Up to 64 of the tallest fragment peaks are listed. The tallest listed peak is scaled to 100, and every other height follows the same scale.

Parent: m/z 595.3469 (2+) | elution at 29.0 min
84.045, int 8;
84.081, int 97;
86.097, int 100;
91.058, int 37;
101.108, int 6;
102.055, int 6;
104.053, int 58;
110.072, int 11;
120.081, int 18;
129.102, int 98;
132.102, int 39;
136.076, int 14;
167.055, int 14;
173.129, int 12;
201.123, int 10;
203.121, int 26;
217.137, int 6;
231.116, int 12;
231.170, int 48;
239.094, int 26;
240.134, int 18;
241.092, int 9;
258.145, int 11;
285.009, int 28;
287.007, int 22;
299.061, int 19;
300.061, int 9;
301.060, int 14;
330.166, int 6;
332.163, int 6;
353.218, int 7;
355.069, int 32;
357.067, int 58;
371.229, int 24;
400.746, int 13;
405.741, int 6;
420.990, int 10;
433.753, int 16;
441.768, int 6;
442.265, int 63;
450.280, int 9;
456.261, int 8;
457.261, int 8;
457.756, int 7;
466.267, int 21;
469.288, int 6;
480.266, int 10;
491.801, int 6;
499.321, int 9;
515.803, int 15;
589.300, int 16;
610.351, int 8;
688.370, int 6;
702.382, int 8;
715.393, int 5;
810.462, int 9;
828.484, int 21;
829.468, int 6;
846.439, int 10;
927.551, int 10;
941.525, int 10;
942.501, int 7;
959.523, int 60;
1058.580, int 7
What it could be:
#1 KEIKESLMVL: 99%
Monoisotopic mass: 1188.6788 Da
Precursor error: +0.4 ppm
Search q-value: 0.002
From protein: Nesprin-2 (SYNE2, Q8WXH0)
Protein's organism: Homo sapiens
Residues the ladder does not order: K1-E2, E5-S6
Annotation: 132.10 y1; 231.17 y2; 258.15 b2; 371.23 b3; 499.32 b4; 715.39 b6; 828.48 b7; 959.52 b8; 480.27 b8^2; 1058.58 b9; 240.13 b2-H2O; 353.22 b3-H2O; 610.35 b5-H2O; 810.46 b7-H2O; 405.74 b7-H2O^2; 941.53 b8-H2O; 942.50 b8-NH3; 101.11 a1; 330.17 int. ESL; 332.16 int. SLM; 84.05 imm(E-H2O); 84.08 imm(K-NH3); 86.10 imm(L/I); 102.06 imm(E); 104.05 imm(M)

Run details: Source organism: Homo sapiens. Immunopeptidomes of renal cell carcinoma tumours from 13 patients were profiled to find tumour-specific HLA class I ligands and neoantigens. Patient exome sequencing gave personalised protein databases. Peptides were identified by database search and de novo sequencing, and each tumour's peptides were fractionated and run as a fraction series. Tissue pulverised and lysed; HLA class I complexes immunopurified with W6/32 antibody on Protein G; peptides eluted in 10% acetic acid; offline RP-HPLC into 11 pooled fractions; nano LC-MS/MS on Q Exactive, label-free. Experimental condition: material: kidney tumour tissue; clinical group: renal cell carcinoma; extract: HLA class I immunopeptides (W6/32 immunoprecipitation); fraction: 5. No protease step here; the peptides were measured undigested. MS/MS acquired on Q Exactive HF.